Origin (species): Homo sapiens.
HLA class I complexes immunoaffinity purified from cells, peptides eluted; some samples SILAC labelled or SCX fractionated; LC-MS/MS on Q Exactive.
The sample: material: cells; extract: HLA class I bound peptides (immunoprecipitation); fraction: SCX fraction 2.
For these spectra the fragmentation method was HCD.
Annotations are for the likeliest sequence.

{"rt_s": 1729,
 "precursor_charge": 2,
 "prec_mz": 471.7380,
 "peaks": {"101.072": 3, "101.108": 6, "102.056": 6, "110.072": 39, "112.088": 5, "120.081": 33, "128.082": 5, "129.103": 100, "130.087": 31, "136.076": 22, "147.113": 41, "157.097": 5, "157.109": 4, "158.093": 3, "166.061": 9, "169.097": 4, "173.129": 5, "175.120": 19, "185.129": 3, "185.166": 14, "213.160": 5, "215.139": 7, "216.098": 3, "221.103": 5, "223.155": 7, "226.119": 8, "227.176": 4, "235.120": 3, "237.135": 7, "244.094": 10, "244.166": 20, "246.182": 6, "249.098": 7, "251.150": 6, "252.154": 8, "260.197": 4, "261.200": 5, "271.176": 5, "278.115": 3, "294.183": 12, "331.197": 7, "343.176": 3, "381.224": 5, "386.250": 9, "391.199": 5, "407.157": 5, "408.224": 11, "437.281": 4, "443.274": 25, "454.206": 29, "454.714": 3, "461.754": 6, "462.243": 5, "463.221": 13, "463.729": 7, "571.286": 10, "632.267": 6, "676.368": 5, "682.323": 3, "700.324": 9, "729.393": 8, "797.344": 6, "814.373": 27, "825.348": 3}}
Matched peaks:
147.113  y1 +K
294.183  y2 +F
408.224  y3 +N
571.286  y4 +Y
700.324  y5 +E
814.373  y6 +N
129.103  y1-18
130.087  y1-17
391.199  y3-17
682.323  y5-18
797.344  y6-17
226.119  b2-17
632.267  b5-17
101.108  a1
463.221  p-17^2
407.157  int NEY
102.056  E immonium
120.081  F immonium
136.076  Y immonium
Peptide call: KNEYNFK
Certainty: 99%
Other contenders: none in contention
PTMs: none
Elemental formula: C43H63N11O13
Calculated monoisotopic mass: 941.4607 Da
Error: +0.8 ppm
Share of listed intensity explained: 51%
Backbone bonds with an ion: 6 of 6
Taxon: Homo sapiens
Measured neutral mass: 941.461 Da
Order not shown by the fragments: none